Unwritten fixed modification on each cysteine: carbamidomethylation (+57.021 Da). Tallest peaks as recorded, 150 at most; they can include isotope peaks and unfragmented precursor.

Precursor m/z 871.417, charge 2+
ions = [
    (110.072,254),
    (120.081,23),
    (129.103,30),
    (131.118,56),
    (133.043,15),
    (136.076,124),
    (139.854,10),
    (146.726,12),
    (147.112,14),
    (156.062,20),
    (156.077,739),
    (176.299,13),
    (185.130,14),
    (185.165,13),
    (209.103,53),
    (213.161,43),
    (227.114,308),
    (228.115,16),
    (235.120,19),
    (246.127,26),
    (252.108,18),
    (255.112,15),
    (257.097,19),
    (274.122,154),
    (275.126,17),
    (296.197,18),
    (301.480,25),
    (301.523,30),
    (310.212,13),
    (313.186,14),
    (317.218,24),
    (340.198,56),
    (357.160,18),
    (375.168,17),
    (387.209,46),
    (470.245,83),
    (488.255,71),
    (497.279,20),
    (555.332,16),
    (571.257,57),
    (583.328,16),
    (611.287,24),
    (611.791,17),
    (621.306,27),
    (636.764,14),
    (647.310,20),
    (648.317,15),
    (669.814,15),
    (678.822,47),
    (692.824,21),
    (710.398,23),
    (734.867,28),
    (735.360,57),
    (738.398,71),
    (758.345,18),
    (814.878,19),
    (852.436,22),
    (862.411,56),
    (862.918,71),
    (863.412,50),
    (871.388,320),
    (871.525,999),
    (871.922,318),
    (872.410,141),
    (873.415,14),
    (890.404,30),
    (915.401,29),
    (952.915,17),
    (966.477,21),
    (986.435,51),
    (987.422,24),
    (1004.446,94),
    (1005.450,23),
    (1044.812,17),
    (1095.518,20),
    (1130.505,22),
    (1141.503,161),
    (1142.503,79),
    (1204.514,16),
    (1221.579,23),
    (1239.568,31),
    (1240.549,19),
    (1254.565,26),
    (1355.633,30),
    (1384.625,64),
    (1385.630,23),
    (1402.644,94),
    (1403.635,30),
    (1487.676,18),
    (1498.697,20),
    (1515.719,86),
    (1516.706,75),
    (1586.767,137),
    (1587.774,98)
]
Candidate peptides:
#1 LCLTLHNNEGSYLAH - 99%
Mods: only the fixed ones; Theoretical neutral mass: 1740.8254 Da; Backbone bonds with an ion: 13 of 14; Termini: one end was not made by the enzyme
Labelled peaks: 156.077 y1 | 227.114 y2 | 340.198 y3 | 647.310 y6 | 890.404 y8 | 1004.446 y9 | 1141.503 y10 | 571.257 y10++ | 1355.633 y12 | 734.867 y13++ | 814.878 y14++ | 274.122 b2 | 387.209 b3 | 488.255 b4 | 738.398 b6 | 852.436 b7 | 966.477 b8 | 1095.518 b9 | 1239.568 b11 | 1402.644 b12 | 1515.719 b13 | 1586.767 b14 | 209.103 y2-H2O | 758.345 y7-H2O | 986.435 y9-H2O | 987.422 y9-NH3 | 669.814 y12-NH3++ | 470.245 b4-H2O | 583.328 b5-H2O | 1221.579 b11-H2O | 611.287 b11-H2O++ | 1384.625 b12-H2O | 692.824 b12-H2O++ | 1498.697 b13-NH3 | 246.127 a2 | 710.398 a6 | 862.411 precursor-H2O++ | 862.918 precursor-NH3++ | 185.130 int(LA) | 252.108 int(HN) | 357.160 int(CLT-H2O) | 375.168 int(CLT) | 110.072 imm(H) | 133.043 imm(C(cam)) | 136.076 imm(Y) | 228.115 y2 isotope | 275.126 b2 isotope | 611.791 b11-H2O++ isotope | 648.317 y6 isotope | 1005.450 y9 isotope | 1142.503 y10 isotope | 1385.630 b12-H2O isotope | 1587.774 b14 isotope

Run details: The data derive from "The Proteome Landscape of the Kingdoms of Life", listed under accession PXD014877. Sample conditions: organism: Gallus gallus; fraction: high-pH fraction 7. Protein digestion was performed with trypsin. How were the spectra acquired? On Q Exactive, using HCD.